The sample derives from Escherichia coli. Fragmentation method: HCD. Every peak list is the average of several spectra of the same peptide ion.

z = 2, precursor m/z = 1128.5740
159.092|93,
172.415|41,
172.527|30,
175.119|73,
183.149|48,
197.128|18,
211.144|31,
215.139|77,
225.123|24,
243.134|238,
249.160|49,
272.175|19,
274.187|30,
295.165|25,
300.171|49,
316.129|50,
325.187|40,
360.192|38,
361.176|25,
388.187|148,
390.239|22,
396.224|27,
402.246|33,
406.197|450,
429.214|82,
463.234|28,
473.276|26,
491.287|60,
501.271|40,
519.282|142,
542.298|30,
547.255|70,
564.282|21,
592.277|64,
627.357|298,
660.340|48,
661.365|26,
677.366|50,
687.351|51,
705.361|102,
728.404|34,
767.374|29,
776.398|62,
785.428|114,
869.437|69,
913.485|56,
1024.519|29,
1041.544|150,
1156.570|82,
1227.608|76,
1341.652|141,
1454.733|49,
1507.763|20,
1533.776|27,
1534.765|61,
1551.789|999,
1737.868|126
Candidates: {"ELYLWPINADQQGTPQQVR": 0.99}
Modifications: none; Theoretical neutral mass: 2255.1335 Da; Order not fixed by the main ion series: E1-L2, P15-Q16
Fragment assignments: W immonium (159.092), y1 (175.119), int. PI-CO (183.149), int. PI (211.144), a2 (215.139), b2-H2O (225.123), b2 (243.134), int. LW-CO (272.175), y2 (274.187), int. LW (300.171), int. PIN (325.187), b3-H2O (388.187), int. LYL (390.239), int. PINA (396.224), y3 (402.246), b3 (406.197), int. YLW (463.234), a4 (491.287), b4-H2O (501.271), b4 (519.282), y5 (627.357), a5 (677.366), b5-H2O (687.351), b5 (705.361), y6 (728.404), y14²⁺ (776.398), y7 (785.428), y15²⁺ (869.437), y8 (913.485), y9-NH3 (1024.519), y9 (1041.544), y10 (1156.570), y11 (1227.608), y12 (1341.652), y13 (1454.733), y14-H2O (1533.776), y14-NH3 (1534.765), y14 (1551.789), y15 (1737.868)